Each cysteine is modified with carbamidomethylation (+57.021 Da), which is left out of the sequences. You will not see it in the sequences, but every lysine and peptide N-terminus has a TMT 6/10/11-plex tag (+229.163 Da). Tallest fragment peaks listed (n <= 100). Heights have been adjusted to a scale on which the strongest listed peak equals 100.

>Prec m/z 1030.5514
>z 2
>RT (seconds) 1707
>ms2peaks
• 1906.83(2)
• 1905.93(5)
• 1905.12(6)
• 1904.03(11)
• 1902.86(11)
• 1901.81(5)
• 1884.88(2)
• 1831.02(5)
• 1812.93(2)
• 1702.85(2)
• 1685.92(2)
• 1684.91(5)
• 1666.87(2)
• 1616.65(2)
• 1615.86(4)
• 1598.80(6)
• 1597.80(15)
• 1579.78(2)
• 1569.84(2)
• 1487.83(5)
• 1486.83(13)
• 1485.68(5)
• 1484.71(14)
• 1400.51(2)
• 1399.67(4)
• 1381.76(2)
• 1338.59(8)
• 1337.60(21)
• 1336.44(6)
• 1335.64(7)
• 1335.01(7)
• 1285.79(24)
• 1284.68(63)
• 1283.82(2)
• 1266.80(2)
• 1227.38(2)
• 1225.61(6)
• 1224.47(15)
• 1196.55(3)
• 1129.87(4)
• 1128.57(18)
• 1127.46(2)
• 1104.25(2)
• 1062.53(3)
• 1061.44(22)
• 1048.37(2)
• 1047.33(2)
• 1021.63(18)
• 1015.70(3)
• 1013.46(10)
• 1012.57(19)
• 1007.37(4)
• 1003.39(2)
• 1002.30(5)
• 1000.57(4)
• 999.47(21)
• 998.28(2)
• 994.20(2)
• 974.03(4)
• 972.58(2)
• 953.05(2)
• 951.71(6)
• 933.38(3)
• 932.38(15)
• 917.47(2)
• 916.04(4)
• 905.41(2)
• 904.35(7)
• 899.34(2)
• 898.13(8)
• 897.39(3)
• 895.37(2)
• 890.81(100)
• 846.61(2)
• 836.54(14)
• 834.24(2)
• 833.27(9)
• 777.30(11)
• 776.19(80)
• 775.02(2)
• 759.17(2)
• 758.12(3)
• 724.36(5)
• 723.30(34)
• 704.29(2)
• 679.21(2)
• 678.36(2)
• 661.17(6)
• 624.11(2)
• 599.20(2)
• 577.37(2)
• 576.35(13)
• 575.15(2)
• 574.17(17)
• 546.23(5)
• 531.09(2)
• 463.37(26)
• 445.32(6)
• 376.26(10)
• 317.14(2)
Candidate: SQESDGVEYIFISK (firm)
Modified residues: only the fixed ones; Formula: C87[13C]8H148N18[15N]2O30; Error: +0.2 ppm; Backbone bonds with an ion: 13 of 13; From protein: MAGUK p55 subfamily member 7 (MPP7, Q5T2T1); Position in protein: 409-422; Taxon: Homo sapiens; Neutral mass: 2059.088 Da; Residues the ladder does not order: none
Fragment assignments: 317.14: b1; 376.26: y1; 463.37: y2; 546.23: a3; 574.17: b3; 575.15: b3 iso1; 576.35: y3; 577.37: y3 iso1; 661.17: b4; 723.30: y4; 724.36: y4 iso1; 776.19: b5; 777.30: b5 iso1; 833.27: b6; 834.24: b6 iso1; 836.54: y5; 932.38: b7; 933.38: b7 iso1; 999.47: y6; 1000.57: y6 iso1; 1021.63: precursor-18^2+; 1061.44: b8; 1062.53: b8 iso1; 1128.57: y7; 1196.55: a9; 1224.47: b9; 1225.61: b9 iso1; 1284.68: y9; 1285.79: y9 iso1; 1337.60: b10; 1338.59: b10 iso1; 1381.76: y10-18; 1399.67: y10; 1400.51: y10 iso1; 1484.71: b11; 1485.68: b11 iso1; 1486.83: y11; 1487.83: y11 iso1; 1569.84: a12; 1579.78: b12-18; 1597.80: b12 or y12-18; 1615.86: y12; 1666.87: b13-18; 1684.91: b13; 1685.92: b13 iso1

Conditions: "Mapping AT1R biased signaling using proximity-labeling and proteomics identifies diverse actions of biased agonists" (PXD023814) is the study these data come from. Material from Homo sapiens was analysed. Conditions of this sample: material: cells (streptavidin-enriched proximity-labeled proteins); genotype: doxycycline-inducible AT1R-APEX overexpression; extract: biotin-streptavidin enrichment; method: TMT multiplexed labeling, Orbitrap. Digestion: trypsin. MS2 fragmentation method: CID. Fragment m/z values are accurate only to about 0.5.